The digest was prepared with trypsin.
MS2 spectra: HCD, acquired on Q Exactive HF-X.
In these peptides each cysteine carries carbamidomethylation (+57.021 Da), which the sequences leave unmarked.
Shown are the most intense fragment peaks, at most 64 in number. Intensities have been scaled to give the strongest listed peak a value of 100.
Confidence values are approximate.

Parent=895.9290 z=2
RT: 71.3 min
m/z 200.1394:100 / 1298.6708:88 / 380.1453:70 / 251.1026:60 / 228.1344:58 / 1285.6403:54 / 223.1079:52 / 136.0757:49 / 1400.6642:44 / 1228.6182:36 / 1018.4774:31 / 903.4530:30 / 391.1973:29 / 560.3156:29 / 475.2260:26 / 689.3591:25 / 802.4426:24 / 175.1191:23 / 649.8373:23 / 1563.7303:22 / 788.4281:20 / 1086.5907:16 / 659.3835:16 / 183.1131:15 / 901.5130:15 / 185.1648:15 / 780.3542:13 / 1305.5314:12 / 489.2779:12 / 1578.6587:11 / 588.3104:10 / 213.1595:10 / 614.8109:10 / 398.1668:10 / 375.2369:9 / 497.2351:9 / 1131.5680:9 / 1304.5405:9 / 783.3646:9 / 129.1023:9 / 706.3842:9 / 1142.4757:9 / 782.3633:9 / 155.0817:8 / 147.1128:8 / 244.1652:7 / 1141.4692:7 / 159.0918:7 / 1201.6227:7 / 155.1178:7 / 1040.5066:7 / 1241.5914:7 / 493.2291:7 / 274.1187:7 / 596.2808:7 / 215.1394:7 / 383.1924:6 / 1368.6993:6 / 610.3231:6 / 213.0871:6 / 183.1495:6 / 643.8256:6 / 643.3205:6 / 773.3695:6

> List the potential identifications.
1. NLYDGPLDDEVANSIR - near certain, 99%

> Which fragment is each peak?
136.08 imm(Y), 155.08 int GP, 175.12 y1, 200.14 a2, 228.13 b2, 375.24 y3, 383.19 int DGPL, 391.20 b3, 489.28 y4, 560.32 y5, 614.81 y11^2+, 643.32 y12^2+, 643.83 y12^2+ isotope, 659.38 y6, 782.36 y14^2+, 788.43 y7, 903.45 y8, 1018.48 y9, 1131.57 y10, 1228.62 y11, 1285.64 y12, 1400.66 y13, 1563.73 y14

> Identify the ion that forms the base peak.
Assignment for m/z 200.1394: a2, i.e. the first 2 residues (NL), charge 1+, minus CO.

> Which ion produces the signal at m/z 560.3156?
It is y5 at m/z 560.3156: the last 5 residues (ANSIR), charge 1+.

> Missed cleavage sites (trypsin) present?
No missed cleavages.